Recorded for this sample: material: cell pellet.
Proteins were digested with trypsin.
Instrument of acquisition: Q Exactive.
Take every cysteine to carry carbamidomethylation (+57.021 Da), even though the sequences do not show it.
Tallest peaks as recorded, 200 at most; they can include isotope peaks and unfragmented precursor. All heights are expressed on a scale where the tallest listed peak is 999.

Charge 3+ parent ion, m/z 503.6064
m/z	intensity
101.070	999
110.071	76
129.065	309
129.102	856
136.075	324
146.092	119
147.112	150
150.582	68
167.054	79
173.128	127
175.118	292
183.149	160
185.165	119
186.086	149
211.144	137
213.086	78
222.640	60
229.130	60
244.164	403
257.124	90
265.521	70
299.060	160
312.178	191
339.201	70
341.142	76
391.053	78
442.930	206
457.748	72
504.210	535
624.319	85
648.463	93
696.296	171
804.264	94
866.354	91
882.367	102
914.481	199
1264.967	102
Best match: AGQPLQPDQTTKPK
Assignment confidence: probable, 90%
Modifications: none
Molecular formula: C65H109N19O22
From protein: Gliding motility-associated protein GldE (HMPREF9195_00994, A0AA87NQX6)
Position in protein: 373-386
Stretches of unproven order: A1-G2, P4-Q6, P7-K12
Matched peaks:
  147.112 y_1 +K
  244.164 y_2 +P
  914.481 y_8
  457.748 y_8^2+
  129.065 b_2 +AG
  257.124 b_3 +Q
  129.102 y_1-18
  624.319 b_12-18^2+
  101.070 a_2
  229.130 a_3
  339.201 internal-QPL
  341.142 internal-QPD